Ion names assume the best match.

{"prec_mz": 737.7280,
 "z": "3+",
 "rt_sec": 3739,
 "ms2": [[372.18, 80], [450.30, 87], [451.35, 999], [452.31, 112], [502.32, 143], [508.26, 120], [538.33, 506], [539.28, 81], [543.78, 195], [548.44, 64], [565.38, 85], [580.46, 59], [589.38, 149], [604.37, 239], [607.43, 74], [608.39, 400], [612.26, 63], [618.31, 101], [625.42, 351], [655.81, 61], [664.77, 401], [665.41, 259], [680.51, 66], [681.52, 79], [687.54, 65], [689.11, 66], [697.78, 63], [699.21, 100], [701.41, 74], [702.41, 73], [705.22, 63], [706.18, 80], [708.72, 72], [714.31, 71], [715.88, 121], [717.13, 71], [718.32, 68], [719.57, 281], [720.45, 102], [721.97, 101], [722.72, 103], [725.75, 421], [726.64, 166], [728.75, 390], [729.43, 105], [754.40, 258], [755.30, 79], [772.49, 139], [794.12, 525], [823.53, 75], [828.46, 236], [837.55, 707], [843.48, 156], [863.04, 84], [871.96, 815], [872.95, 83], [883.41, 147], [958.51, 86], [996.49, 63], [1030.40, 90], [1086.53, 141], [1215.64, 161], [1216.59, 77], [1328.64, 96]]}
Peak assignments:
m/z 451.35: y1+
m/z 538.33: y2+
m/z 625.42: y3+
m/z 754.40: y4+
m/z 883.41: y5+
m/z 996.49: y6+
m/z 604.37: b3+
m/z 701.41: b4+
m/z 772.49: b5+
m/z 843.48: b6+
m/z 958.51: b7+
m/z 508.26: b8++
m/z 1086.53: b9+
m/z 543.78: b9++
m/z 1215.64: b10+
m/z 608.39: b10++
m/z 1328.64: b11+
m/z 664.77: b11++
m/z 729.43: b12++
m/z 794.12: b13++
m/z 837.55: b14++
m/z 607.43: y3-H2O+
m/z 618.31: y9-H2O++
m/z 655.81: b11-H2O++
m/z 828.46: b14-H2O++
m/z 871.96: b15-H2O++
m/z 452.31: y1+ iso1
m/z 539.28: y2+ iso1
m/z 755.30: y4+ iso1
m/z 1216.59: b10+ iso1
Putative peptide: [+304.2071]-ADLPAADGAELEESSK[+304.2071] (99%)
Modified residues: a TMTpro tag on the N-terminus and a TMTpro tag on K16; Molecular formula: C82[13C]14H157N19[15N]4O35; Bond coverage: 13 of 15; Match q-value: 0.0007; Protein match: Ataxin-7-like protein 2 (ATXN7L2, Q5T6C5); Neutral mass: 2210.162 Da; Order not fixed by the main ion series: A1-L3

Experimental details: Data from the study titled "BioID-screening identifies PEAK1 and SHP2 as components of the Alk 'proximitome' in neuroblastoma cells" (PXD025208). The sample originates from Homo sapiens. The sample: strain: neuroblastoma cell line expressing inducible ALK-BirA*; material: cells; extract: streptavidin pull-down of biotinylated proteins. The proteins underwent trypsin digestion. The instrument in this experiment was Orbitrap Fusion Lumos; ions were fragmented by CID. Expect fragment mass errors of up to 0.5 m/z.